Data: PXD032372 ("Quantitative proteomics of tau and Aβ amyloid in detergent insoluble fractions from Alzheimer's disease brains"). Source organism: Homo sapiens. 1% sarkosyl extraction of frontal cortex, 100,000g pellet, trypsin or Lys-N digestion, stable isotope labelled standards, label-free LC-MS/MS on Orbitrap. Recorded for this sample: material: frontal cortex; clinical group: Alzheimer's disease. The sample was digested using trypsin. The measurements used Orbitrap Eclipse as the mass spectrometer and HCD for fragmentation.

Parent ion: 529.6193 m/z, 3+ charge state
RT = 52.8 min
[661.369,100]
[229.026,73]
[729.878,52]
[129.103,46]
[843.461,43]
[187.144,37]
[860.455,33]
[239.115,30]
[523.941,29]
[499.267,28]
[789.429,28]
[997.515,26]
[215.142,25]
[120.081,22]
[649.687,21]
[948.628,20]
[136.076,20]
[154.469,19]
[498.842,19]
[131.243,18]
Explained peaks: imm F 120.081, y8++ 499.267, parent-NH3+++ 523.941, y5+ 661.369, y13++ 729.878, y6+ 789.429, y7+ 860.455, y8+ 997.515
Putative peptide: KGSFGLHAQPEFLR
Estimated confidence: highly likely, 90%
Modified residues: none | Chemical formula: C73H111N21O19 | Theoretical neutral mass: 1585.8365 Da | Precursor error: -0.3 ppm | Share of listed intensity explained: 46% | Protein match: Membrane-associated phosphatidylinositol transfer protein 3 (PITPNM3, Q9BZ71) | Residues: 905-918 | Organism: Homo sapiens | Neutral mass: 1585.836 Da | Residues whose order the peaks leave open: G2-L6, P10-R14